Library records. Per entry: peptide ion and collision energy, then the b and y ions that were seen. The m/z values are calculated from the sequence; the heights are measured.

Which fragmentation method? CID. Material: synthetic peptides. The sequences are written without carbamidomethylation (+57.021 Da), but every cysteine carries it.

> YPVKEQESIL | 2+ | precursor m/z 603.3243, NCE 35
245.1860	77	y2
261.1234	86	b2
309.1683	3	b5^2
332.2180	23	y3
360.1918	123	b3
373.1976	30	b6^2
437.7189	60	b7^2
461.2606	24	y4
473.2662	52	y8^2
481.2349	236	b8^2
488.2867	83	b4
521.7926	333	y9^2
537.7769	999	b9^2
589.3192	18	y5
617.3293	50	b5
718.3618	22	y6
745.3879	132	b6
846.4567	158	y7
874.4305	204	b7
945.5251	176	y8
961.4625	334	b8
1042.5779	29	y9
1074.5466	110	b9

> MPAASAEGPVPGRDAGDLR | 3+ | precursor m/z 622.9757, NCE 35
175.1190	2	y1
202.1186	1	y3^2
229.1005	19	b2
266.1479	1	y5^2
288.2030	500	y2
300.1376	72	b3
371.1747	61	b4
403.2299	3	y3
430.2227	18	y8^2
458.2068	33	b5
460.2514	7	y4
528.2833	18	y10^2
529.2439	33	b6
531.2885	59	y5
576.8096	66	y11^2
605.3204	438	y12^2
611.3058	62	b13^2
646.3155	14	y6
658.2865	79	b7
669.8417	272	y13^2
704.3379	20	b15^2
705.3602	234	y14^2
715.3079	38	b8
748.8762	577	y15^2
784.3948	372	y16^2
790.3621	999	b17^2
802.4166	7	y7
812.3607	12	b9
819.9133	568	y17^2
846.9041	6	b18^2
859.4380	25	y8
868.4398	597	y18^2
911.4291	82	b10
956.4908	2	y9
1008.4819	2	b11
1055.5592	2	y10
1065.5034	2	b12
1152.6119	1	y11
1209.6334	43	y12
1221.6045	1	b13
1336.6315	1	b14
1464.6899	1	b16

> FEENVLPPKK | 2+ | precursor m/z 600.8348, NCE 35
275.2078	25	y2
277.1183	78	b2
341.2365	92	y6^2
372.2605	59	y3
398.2580	26	y7^2
406.1609	58	b3
462.7793	91	y8^2
469.3133	999	y4
520.2038	48	b4
527.3006	155	y9^2
582.3973	746	y5
619.2722	130	b5
681.4658	41	y6
732.3563	217	b6
795.5087	87	y7
829.4091	22	b7
924.5513	164	y8
926.4618	40	b8
1053.5939	66	y9
1054.5568	218	b9

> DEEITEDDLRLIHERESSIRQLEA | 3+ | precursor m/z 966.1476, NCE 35
332.1816	17	y3
365.2163	32	y6^2
374.1194	336	b3
452.2484	29	y8^2
460.2402	70	y4
487.2035	108	b4
588.2512	117	b5
594.8202	841	y10^2
608.7700	46	b10^2
616.3413	138	y5
659.3415	272	y11^2
665.3121	183	b11^2
717.2938	152	b6
721.8541	135	b12^2
727.8710	999	y12^2
729.4254	161	y6
784.4130	460	y13^2
790.3835	114	b13^2
816.4574	273	y7
832.3207	348	b7
840.9550	490	y14^2
854.9048	239	b14^2
903.4894	851	y8
947.3477	679	b8
975.5476	834	y16^2
997.4767	374	b16^2
1032.5320	498	y9
1033.0610	899	y17^2
1084.5088	147	b18^2
1090.5746	176	y18^2
1141.0508	166	b19^2
1155.0958	89	y19^2
1188.6332	364	y10
1205.6196	201	y20^2
1216.5328	143	b10
1262.1617	63	y21^2
1317.6757	200	y11
1326.6830	45	y22^2
1329.6168	141	b11
1339.6726	27	b22^2
1442.7009	134	b12
1454.7346	41	y12
1567.8187	27	y13
1579.7599	68	b13
1680.9027	8	y14
1708.8025	150	b14

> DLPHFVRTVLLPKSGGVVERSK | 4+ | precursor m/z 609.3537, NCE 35
206.7905	8	y5^3
229.1183	55	b2
232.1186	2	b4^2
234.1448	4	y2
239.8133	4	y6^3
258.8205	5	y7^3
260.1479	6	y4^2
305.6528	1	b5^2
306.8383	2	y9^3
309.6821	25	y5^2
322.8434	4	b8^3
326.1711	12	b3
349.5366	4	y10^3
355.1870	8	b6^2
359.2163	12	y6^2
381.8875	34	y11^3
387.7271	21	y7^2
390.2459	28	y3
416.2378	21	y8^2
419.5822	71	y12^3
431.2556	6	b11^3
433.2376	37	b7^2
457.2769	12	y13^3
459.7538	175	y9^2
463.2299	31	b4
463.6065	31	b12^3
490.2997	47	y14^3
506.3048	15	b13^3
519.2885	148	y4
523.8013	41	y10^2
533.2957	207	b9^2
535.3155	21	b14^3
554.3226	51	b15^3
572.3276	382	y11^2
573.3298	125	b16^3
576.0160	151	y16^3
589.8376	193	b10^2
618.3569	148	y5
628.8697	68	y12^2
639.3754	52	b18^3
646.3797	148	b11^2
682.3896	54	b19^3
685.4117	341	y13^2
703.7479	198	y19^3
709.3668	29	b6
717.4254	57	y6
734.4233	229	b20^3
734.9459	229	y14^2
736.0988	999	y20^3
758.9536	42	b13^2
763.4340	43	b21^3
774.4468	60	y7
785.4698	57	y15^2
802.4696	29	b14^2
831.4683	87	y8
859.4910	14	b16^2
863.5203	12	y16^2
865.4679	11	b7
909.0253	19	b17^2
918.5003	99	y9
958.5594	3	b18^2
966.5156	21	b8
986.5887	23	y18^2
1023.0807	1	b19^2
1046.5953	11	y10
1065.5840	25	b9
1103.6445	1	y20^2
1143.6481	21	y11
1144.6473	17	b21^2
1160.1866	1	y21^2
1178.6681	12	b10
1256.7321	1	y12
1291.7521	39	b11
1388.8049	1	b12

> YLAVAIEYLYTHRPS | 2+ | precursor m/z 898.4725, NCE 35
277.1547	45	b2
348.1918	107	b3
359.2037	56	y3
437.2325	1	y7^2
447.2602	29	b4
496.2627	114	y4
518.2973	73	b5
583.2855	11	y9^2
597.3104	266	y5
631.3813	52	b6
639.8275	31	y10^2
675.3461	92	y11^2
719.3743	2	b12^2
724.8802	96	y12^2
760.3737	705	y6
760.3988	705	y13^2
760.4240	705	b7
797.4248	999	b13^2
816.9409	40	y14^2
845.9512	54	b14^2
873.4577	190	y7
923.4873	84	b8
1036.5210	424	y8
1036.5714	424	b9
1165.5636	432	y9
1199.6346	35	b10
1278.6477	235	y10
1300.6824	14	b11
1349.6848	292	y11
1437.7413	39	b12
1448.7533	29	y12
1519.7904	36	y13
1593.8424	64	b13

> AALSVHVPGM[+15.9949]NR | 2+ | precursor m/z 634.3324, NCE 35
256.1656	8	b3
289.1619	1	y2
290.1661	11	b6^2
343.1976	34	b4
345.1736	12	y6^2
388.2267	11	b8^2
413.7031	173	y7^2
436.1973	4	y3
442.2660	54	b5
463.2373	28	y8^2
490.2551	7	b10^2
493.2188	26	y4
506.7533	75	y9^2
547.2766	76	b11^2
563.2953	112	y10^2
579.3250	229	b6
590.2715	999	y5
678.3933	618	b7
689.3399	238	y6
775.4461	26	b8
826.3988	370	y7
832.4676	4	b9
925.4672	56	y8
979.5030	18	b10
1012.4993	35	y9
1093.5459	30	b11

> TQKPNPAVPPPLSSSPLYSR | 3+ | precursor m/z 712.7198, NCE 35
213.1108	1	y3^2
228.1343	1	b4^2
230.1135	3	b2
262.1510	1	y2
285.1557	1	b5^2
318.1792	1	y5^2
333.6821	1	b6^2
358.2085	6	b3
369.2007	17	b7^2
405.2112	9	y7^2
418.7349	52	b8^2
425.2143	1	y3
455.2613	4	b4
467.2613	36	b9^2
505.2693	2	y9^2
515.7877	20	b10^2
538.2984	2	y4
553.7957	9	y10^2
564.3140	7	b11^2
569.3042	4	b5
602.3220	37	y11^2
620.8561	13	b12^2
635.3511	25	y5
650.8484	999	y12^2
664.3721	20	b13^2
666.3569	8	b6
700.3826	65	y13^2
722.3832	13	y6
735.9012	1	y14^2
737.3940	28	b7
751.4041	11	b15^2
784.4276	3	y15^2
809.4152	17	y7
836.4625	695	b8
841.4490	3	y16^2
856.4725	4	b17^2
889.9754	12	y17^2
896.4472	18	y8
933.5153	9	b9
954.0229	14	y18^2
981.5202	4	b19^2
1009.5313	5	y9
1030.5680	1	b10
1106.5841	13	y10
1127.6207	1	b11
1203.6368	25	y11
1240.7048	1	b12
1300.6896	46	y12
1327.7368	1	b13
1399.7579	1	y13
1501.8009	1	b15

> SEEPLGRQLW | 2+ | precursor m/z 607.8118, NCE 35
205.0972	246	y1
217.0819	222	b2
318.1812	151	y2
330.1848	3	y5^2
346.1245	271	b3
385.1956	11	b7^2
386.7269	20	y6^2
435.2532	716	y7^2
443.1772	22	b4
446.2398	34	y3
449.2249	36	b8^2
499.7745	299	y8^2
505.7669	552	b9^2
556.2613	161	b5
564.2958	16	y9^2
602.3409	38	y4
613.2828	8	b6
659.3624	358	y5
769.3839	88	b7
772.4464	48	y6
869.4992	999	y7
897.4424	240	b8
998.5418	122	y8
1010.5266	670	b9

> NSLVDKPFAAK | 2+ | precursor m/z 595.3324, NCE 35
202.0822	98	b2
218.1499	51	y2
267.1577	31	y5^2
289.1870	40	y3
315.1663	619	b3
329.1819	8	b6^2
331.2052	6	y6^2
388.7187	29	y7^2
414.2347	135	b4
436.2554	24	y4
438.2529	101	y8^2
451.2425	6	b8^2
486.7611	14	b9^2
494.7949	790	y9^2
522.2797	21	b10^2
529.2617	243	b5
533.3082	373	y5
538.3110	211	y10^2
657.3566	16	b6
661.4032	588	y6
754.4094	10	b7
776.4301	999	y7
875.4985	991	y8
901.4778	30	b8
972.5149	81	b9
988.5826	188	y9
1043.5520	168	b10
1075.6146	12	y10

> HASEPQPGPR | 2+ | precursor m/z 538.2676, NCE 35
175.1190	2	y1
209.1033	390	b2
272.1717	4	y2
296.1353	29	b3
325.6483	1	b6^2
326.1823	7	y6^2
329.1932	5	y3
374.1747	1	b7^2
390.7036	3	y7^2
425.1779	211	b4
426.2459	142	y4
434.2196	1	y8^2
451.2118	1	b9^2
469.7382	3	y9^2
522.2307	4	b5
554.3045	9	y5
650.2892	81	b6
651.3573	616	y6
747.3420	5	b7
780.3999	149	y7
804.3635	10	b8
867.4319	999	y8
901.4163	3	b9
938.4690	272	y9